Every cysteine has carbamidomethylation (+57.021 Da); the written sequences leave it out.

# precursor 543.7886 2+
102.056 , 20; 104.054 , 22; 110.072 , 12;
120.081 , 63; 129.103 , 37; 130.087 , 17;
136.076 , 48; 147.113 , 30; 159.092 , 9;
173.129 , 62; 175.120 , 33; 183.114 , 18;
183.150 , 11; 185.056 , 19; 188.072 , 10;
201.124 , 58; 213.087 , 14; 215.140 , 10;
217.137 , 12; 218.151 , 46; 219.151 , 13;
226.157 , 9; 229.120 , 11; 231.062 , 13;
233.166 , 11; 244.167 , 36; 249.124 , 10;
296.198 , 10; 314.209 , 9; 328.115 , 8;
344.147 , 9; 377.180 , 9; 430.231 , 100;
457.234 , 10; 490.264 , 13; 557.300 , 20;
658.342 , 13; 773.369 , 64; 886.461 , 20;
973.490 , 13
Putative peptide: LSLN[+0.9840]IDPDAK
Estimated probability: 99%
Formula: C47H79N11O18 | Matched intensity: 58% | Cleavages seen: 7 of 9 | Taxon: Homo sapiens | Measured neutral mass: 1085.563 Da | Order taken from the database: I5-D6, P7-D8
Peak assignments: 147.113 is y1, 218.151 is y2, 430.231 is y4, 658.342 is y6, 773.369 is y7, 886.461 is y8, 973.490 is y9, 201.124 is b2, 314.209 is b3, 129.103 is y1-18, 130.087 is y1-17, 183.114 is b2-18, 296.198 is b3-18, 173.129 is a2, 213.087 is int(DP), 229.120 is int(LN[+0.9840]), 328.115 is int(DPD), 344.147 is int(N[+0.9840]ID), 457.234 is int(LN[+0.9840]ID)

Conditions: The sample was sourced from Homo sapiens. Sample details: method: Q Exactive, LC-MS/MS. Peptides were produced with trypsin as the protease. The fragments were produced by HCD.